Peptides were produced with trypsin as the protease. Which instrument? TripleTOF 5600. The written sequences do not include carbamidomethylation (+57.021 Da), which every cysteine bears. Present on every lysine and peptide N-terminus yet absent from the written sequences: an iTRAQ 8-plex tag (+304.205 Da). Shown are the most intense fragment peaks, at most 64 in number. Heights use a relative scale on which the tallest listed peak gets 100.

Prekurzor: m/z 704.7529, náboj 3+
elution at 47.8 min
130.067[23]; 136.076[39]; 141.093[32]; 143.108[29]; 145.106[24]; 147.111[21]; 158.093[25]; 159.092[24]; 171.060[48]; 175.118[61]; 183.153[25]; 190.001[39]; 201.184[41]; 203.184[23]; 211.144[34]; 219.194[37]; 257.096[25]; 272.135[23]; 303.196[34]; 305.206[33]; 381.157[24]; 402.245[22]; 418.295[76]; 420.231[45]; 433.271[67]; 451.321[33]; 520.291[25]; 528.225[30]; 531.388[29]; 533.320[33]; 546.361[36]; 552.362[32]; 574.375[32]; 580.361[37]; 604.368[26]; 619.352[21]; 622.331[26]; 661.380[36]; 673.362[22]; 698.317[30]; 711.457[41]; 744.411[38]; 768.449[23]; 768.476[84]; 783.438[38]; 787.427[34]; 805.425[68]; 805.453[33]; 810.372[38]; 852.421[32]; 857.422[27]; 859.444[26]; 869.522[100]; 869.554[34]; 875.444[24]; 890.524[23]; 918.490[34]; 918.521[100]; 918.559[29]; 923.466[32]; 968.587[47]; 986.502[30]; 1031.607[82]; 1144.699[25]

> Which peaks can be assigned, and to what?
- 175.118: y1
- 402.245: y3
- 711.457: y6
- 768.476: y7
- 869.522: y8
- 968.587: y9
- 433.271: b1
- 546.361: b2
- 661.380: b3
- 805.425: b5
- 918.521: b6
- 1031.607: b7
- 1144.699: b8
- 158.093: y1-NH3
- 272.135: y2-NH3
- 787.427: b5-H2O
- 890.524: a6

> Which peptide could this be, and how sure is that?
- QLDSGLLLVTGPLVINR	90%